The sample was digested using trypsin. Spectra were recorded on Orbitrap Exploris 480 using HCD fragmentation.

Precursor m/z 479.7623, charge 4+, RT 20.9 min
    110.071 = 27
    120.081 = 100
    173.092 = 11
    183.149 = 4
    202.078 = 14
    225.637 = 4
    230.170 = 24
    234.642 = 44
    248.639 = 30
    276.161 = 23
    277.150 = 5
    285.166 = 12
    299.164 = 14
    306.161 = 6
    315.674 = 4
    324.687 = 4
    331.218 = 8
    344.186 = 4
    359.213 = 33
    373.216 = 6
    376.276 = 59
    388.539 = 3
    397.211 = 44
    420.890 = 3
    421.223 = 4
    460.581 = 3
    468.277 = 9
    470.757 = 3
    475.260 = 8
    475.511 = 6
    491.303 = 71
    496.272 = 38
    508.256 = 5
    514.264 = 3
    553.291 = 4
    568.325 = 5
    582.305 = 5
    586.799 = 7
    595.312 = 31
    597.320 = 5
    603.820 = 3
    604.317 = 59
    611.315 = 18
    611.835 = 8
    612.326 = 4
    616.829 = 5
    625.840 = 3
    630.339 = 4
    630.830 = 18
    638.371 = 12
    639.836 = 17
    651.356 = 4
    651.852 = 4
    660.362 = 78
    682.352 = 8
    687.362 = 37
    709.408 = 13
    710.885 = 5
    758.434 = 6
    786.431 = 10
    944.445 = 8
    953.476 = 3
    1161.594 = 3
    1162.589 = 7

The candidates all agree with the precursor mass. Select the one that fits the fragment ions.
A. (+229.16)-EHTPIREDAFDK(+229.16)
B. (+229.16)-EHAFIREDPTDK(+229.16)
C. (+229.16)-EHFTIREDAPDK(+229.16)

It's A: (+229.16)-EHTPIREDAFDK(+229.16).

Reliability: 99%
Fragment matches: {"110.07": "H immonium", "120.08": "F immonium", "230.17": "cleaved tag", "248.64": "b2^2", "299.16": "b3^2", "331.22": "a1", "359.21": "b1", "376.28": "y1", "468.28": "a2", "475.26": "p-18^4", "475.51": "p-18^4 M+1", "491.30": "y2", "496.27": "b2", "514.26": "int. IRED", "595.31": "b8-18^2", "597.32": "b3", "604.32": "b8^2", "611.32": "int. PIRED", "611.84": "y8^2", "630.83": "b9-18^2", "638.37": "y3", "639.84": "b9^2", "651.36": "y9-18^2", "651.85": "y9-17^2", "660.36": "y9^2", "682.35": "int. PIREDA", "709.41": "y4", "710.89": "y10^2", "953.48": "y6"}